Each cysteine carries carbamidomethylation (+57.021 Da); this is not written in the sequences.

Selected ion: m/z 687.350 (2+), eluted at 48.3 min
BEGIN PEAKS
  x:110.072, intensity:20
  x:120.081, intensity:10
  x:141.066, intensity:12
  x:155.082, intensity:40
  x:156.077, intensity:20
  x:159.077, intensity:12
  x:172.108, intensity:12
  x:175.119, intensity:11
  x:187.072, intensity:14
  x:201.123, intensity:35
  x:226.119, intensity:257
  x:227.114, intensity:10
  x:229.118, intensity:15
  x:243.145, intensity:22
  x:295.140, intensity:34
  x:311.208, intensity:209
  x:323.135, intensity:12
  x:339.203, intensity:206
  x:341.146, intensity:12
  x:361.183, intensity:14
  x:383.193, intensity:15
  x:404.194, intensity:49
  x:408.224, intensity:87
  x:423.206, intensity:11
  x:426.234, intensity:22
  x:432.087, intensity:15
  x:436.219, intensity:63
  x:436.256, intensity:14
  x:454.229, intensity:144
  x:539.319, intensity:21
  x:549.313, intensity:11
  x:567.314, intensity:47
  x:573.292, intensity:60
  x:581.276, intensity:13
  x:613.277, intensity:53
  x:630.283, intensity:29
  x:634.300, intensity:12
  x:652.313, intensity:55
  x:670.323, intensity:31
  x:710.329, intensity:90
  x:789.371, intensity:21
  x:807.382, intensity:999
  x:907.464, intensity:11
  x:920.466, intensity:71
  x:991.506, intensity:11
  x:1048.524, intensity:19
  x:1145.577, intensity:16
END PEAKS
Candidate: DLPGAIPPPMSAAH
Estimated confidence: near certain
Alternative assignments: -
Mods: none
Elemental formula: C61H96N16O18S
Calculated monoisotopic mass: 1372.6809 Da
Intensity explained: 80%
From protein: Arginine-glutamic acid dipeptide repeats protein (RERE, Q9P2R6)
Position in protein: 1502-1515
Measured neutral mass: 1372.685 Da
Order not shown by the fragments: D1-L2, P9-A12
Peak assignments: 110.072 -> Imm-H, 141.066 -> int(SA-H2O), 155.082 -> int(PG), 156.077 -> y1, 159.077 -> int(SA), 201.123 -> a2, 226.119 -> int(PGA), 227.114 -> y2, 229.118 -> b2, 339.203 -> int(LPGA), 383.193 -> b4, 404.194 -> y8^2, 423.206 -> int(PPPM), 426.234 -> a5, 436.219 -> b5-H2O, 436.256 -> int(PGAIP), 454.229 -> b5, 539.319 -> a6, 567.314 -> b6, 573.292 -> y12^2, 581.276 -> int(PPPMSA), 613.277 -> y6, 710.329 -> y7, 789.371 -> y8-H2O, 807.382 -> y8, 920.466 -> y9, 991.506 -> y10, 1048.524 -> y11, 1145.577 -> y12

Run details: Species sampled: Homo sapiens. Peptides were fragmented with HCD.